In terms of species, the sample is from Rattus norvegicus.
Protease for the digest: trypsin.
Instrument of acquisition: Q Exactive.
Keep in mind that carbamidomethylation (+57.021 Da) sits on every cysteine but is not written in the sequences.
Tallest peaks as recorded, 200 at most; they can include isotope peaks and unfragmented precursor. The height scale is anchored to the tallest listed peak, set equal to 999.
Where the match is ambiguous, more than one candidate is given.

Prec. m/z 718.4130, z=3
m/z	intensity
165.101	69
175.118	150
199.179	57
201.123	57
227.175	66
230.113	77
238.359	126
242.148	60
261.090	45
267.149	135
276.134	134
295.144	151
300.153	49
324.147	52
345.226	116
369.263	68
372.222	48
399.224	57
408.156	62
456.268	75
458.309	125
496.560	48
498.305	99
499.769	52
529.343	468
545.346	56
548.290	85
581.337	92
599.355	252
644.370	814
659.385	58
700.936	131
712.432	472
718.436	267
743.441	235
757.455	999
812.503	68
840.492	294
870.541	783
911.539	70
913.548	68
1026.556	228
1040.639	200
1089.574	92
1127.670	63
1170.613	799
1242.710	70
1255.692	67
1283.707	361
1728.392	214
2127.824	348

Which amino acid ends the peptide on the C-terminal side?
Arginine, symbol R.

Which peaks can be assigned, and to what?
[(757.455, "y7"), (644.370, "y6"), (1170.613, "b11"), (870.541, "y8"), (712.432, "b6"), (529.343, "y5"), (1283.707, "b12"), (840.492, "b7"), (599.355, "b5"), (1026.556, "b9"), (1040.639, "y10"), (175.118, "y1"), (458.309, "y4"), (345.226, "y3"), (498.305, "b4"), (581.337, "b5-H2O"), (548.290, "b10-H2O++"), (456.268, "b8++"), (911.539, "b8"), (1242.710, "y12"), (369.263, "b3"), (812.503, "a7"), (1255.692, "a12"), (227.175, "internal-LL"), (1127.670, "y11"), (242.148, "internal-LQ"), (199.179, "internal-LL-CO"), (399.224, "internal-DALV"), (300.153, "internal-LDA")]

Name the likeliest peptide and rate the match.
RLVETLQADSGLLLDALVAR
Reliability: high

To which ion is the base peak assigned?
m/z 757.455 is assigned as y7, that is, the last 7 residues (LDALVAR), charge 1+.

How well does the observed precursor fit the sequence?
The calculated value is m/z 718.4145, and the resulting error is -2.0 ppm.